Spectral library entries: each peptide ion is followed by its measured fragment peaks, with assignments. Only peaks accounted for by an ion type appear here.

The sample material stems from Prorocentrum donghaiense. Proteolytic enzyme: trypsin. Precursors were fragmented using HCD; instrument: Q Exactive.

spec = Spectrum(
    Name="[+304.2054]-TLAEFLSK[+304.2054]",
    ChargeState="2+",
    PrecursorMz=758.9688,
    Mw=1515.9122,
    ms2=[
    (305.213,59,"intact tag"),
    (406.260,100,"b1"),
    (451.322,49,"y1"),
    (491.349,15,"a2"),
    (501.339,16,"b2-H2O"),
    (519.349,83,"b2"),
    (538.352,57,"y2"),
    (590.384,74,"b3"),
    (651.439,15,"y3"),
    (719.428,72,"b4"),
    (798.494,26,"y4"),
    (838.502,16,"a5"),
    (866.500,59,"b5"),
    (979.579,26,"b6"),
    (1048.607,13,"b7-H2O"),
    (1111.677,21,"y7")
]
)
Confidence: 90%

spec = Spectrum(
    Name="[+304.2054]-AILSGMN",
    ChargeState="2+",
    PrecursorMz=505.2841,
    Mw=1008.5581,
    ms2=[
    (104.053,47,"immonium M"),
    (133.061,77,"y1"),
    (145.060,1,"int SG"),
    (161.074,5,"int GM-CO"),
    (183.112,3,"int LS-H2O"),
    (189.069,6,"int GM"),
    (201.123,1,"int LS"),
    (240.133,3,"int LSG-H2O"),
    (247.075,3,"y2-NH3"),
    (258.144,2,"int LSG"),
    (264.101,7,"y2"),
    (276.100,2,"int SGM"),
    (305.209,15,"intact tag"),
    (348.250,7,"a1"),
    (376.246,100,"b1"),
    (461.336,13,"a2"),
    (489.329,66,"b2"),
    (602.414,16,"b3"),
    (671.438,3,"b4-H2O"),
    (689.443,8,"b4"),
    (728.453,9,"b5-H2O"),
    (746.470,17,"b5")
]
)
Confidence: 95%

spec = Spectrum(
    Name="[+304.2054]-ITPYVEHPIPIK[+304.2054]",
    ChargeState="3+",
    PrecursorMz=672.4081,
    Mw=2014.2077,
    ms2=[
    (102.055,4,"immonium E"),
    (110.071,100,"immonium H"),
    (136.076,14,"immonium Y"),
    (183.149,27,"int PI-CO"),
    (211.143,7,"int PI"),
    (229.118,1,"int VE"),
    (233.129,5,"int PY-CO"),
    (239.113,3,"int EH-CO"),
    (249.097,2,"int EH-H2O"),
    (261.124,4,"int PY"),
    (267.108,4,"int EH"),
    (305.209,16,"intact tag"),
    (331.229,7,"y3++"),
    (348.204,2,"int HPI"),
    (390.298,4,"a1"),
    (418.294,23,"b1"),
    (451.315,39,"y1"),
    (489.234,3,"int PYVE"),
    (501.331,7,"b2-H2O"),
    (519.341,22,"b2"),
    (564.400,8,"y2"),
    (572.817,9,"b7++"),
    (621.341,3,"b8++"),
    (661.452,46,"y3"),
    (774.534,1,"y4"),
    (779.455,12,"b4"),
    (850.529,3,"a5"),
    (871.587,12,"y5"),
    (878.523,11,"b5"),
    (1007.569,25,"b6"),
    (1144.627,4,"b7")
]
)
Confidence: 99%

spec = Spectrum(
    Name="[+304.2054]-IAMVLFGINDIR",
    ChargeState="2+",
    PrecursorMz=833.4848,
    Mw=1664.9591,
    ms2=[
    (104.053,3,"immonium M"),
    (112.087,3,"immonium R-NH3"),
    (158.092,4,"y1-NH3"),
    (171.112,1,"int GI"),
    (175.119,29,"y1"),
    (203.085,3,"int AM"),
    (230.077,2,"int ND"),
    (231.115,2,"int MV"),
    (271.176,6,"y2-NH3"),
    (288.203,100,"y2"),
    (302.153,4,"int AMV"),
    (318.182,3,"int LFG"),
    (343.161,4,"int IND"),
    (386.204,2,"y3-NH3"),
    (390.298,9,"a1"),
    (400.182,4,"int GIND"),
    (403.229,2,"y3"),
    (415.238,3,"int AMVL"),
    (418.293,43,"b1"),
    (461.339,2,"a2"),
    (489.331,23,"b2"),
    (500.246,4,"y4-NH3"),
    (517.274,2,"y4"),
    (592.377,4,"a3"),
    (620.371,19,"b3"),
    (630.359,2,"y5"),
    (670.349,1,"y6-NH3"),
    (687.378,8,"y6"),
    (691.444,2,"a4"),
    (719.439,14,"b4"),
    (817.422,1,"y7-NH3"),
    (930.500,1,"y8-NH3"),
    (947.532,13,"y8"),
    (979.590,3,"b6"),
    (1036.610,3,"b7"),
    (1046.598,10,"y9"),
    (1177.643,12,"y10"),
    (1231.654,2,"y11-NH3"),
    (1248.677,37,"y11"),
    (1361.761,29,"b10-NH3"),
    (1378.761,2,"b10")
]
)
Confidence: 99%